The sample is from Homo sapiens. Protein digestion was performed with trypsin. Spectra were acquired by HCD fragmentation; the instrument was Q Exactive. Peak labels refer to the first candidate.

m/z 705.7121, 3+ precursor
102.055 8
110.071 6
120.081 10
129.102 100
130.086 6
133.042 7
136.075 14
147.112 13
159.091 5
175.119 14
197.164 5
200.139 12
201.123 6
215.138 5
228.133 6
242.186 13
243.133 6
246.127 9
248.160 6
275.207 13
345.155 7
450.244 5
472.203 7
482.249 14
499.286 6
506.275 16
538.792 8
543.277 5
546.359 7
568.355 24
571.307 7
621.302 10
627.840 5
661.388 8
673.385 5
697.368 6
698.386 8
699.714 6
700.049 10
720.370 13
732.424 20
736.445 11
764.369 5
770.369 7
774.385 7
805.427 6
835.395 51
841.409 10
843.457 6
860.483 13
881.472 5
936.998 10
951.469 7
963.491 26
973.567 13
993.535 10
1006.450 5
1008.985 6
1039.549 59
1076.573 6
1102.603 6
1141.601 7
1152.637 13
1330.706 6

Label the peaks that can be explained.
175.119 → y1
506.275 → y4
621.302 → y5
720.370 → y6
835.395 → y7
963.491 → y8
482.249 → y8^2+
1076.573 → y9
538.792 → y9^2+
774.385 → y14^2+
568.355 → b5
736.445 → b7
1039.549 → b10
1152.637 → b11
698.386 → b13^2+
805.427 → b15^2+
699.714 → precursor-H2O^3+
201.123 → SL internal
242.186 → IK internal
472.203 → PATSD internal
700.049 → precursor-H2O^3+ M+1

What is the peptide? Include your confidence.
1. IRQGLPATSDIKDVDSLMR (99%)

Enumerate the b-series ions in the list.
b5, b7, b10, b11, b13 and b15.

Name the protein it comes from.
Phospholipid-transporting ATPase IA (ATP8A1, Q9Y2Q0), residues 196 to 214.